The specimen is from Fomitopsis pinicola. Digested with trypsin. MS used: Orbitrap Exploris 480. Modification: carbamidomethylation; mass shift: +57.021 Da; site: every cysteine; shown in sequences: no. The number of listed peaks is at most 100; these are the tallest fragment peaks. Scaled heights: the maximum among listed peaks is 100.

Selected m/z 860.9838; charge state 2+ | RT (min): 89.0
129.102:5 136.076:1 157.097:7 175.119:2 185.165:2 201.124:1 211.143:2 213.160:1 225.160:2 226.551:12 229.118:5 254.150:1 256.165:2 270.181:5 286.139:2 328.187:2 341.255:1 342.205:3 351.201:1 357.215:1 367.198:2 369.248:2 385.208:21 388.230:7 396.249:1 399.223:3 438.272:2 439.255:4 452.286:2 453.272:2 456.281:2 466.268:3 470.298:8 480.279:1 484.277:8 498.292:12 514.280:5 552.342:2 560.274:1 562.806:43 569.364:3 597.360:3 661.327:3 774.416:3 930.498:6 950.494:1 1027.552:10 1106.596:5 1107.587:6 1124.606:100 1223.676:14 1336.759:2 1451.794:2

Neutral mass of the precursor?
1719.953 Da, found by subtracting 1.00728 from the m/z and multiplying the difference by 2.

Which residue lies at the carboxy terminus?
That is arginine (R).

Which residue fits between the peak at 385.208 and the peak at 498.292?
The observed gap, 113.084, agrees with the residue mass of leucine or isoleucine (L/I), 113.084.

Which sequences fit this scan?
GVLDIVPPGVLTGDNVR
Conf.: confident

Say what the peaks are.
175.119 y1; 388.230 y3; 560.274 y5; 661.327 y6; 774.416 y7; 930.498 y9; 1027.552 y10; 514.280 y10++; 1124.606 y11; 562.806 y11++; 1223.676 y12; 1336.759 y13; 1451.794 y14; 157.097 b2; 270.181 b3; 385.208 b4; 498.292 b5; 597.360 b6; 1106.596 y11-H2O; 1107.587 y11-NH3; 367.198 b4-H2O; 480.279 b5-H2O; 129.102 a2; 357.215 a4; 470.298 a5; 569.364 a6; 185.165 int VL-CO; 201.124 int LD-CO; 213.160 int VL; 229.118 int LD; 254.150 int PGV; 328.187 int VLD; 342.205 int LDI; 351.201 int VPPG

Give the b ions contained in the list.
b2, b3, b4, b5 and b6.

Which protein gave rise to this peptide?
Fructose-bisphosphate aldolase (DAEQUDRAFT_805213, A0A165LNJ1, Daedalea quercina), residues 2 to 18 (shared; other genes: 1).

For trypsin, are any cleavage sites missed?
No.

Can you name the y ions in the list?
y1, y3, y5, y6, y7, y9, y10, y11, y12, y13 and y14.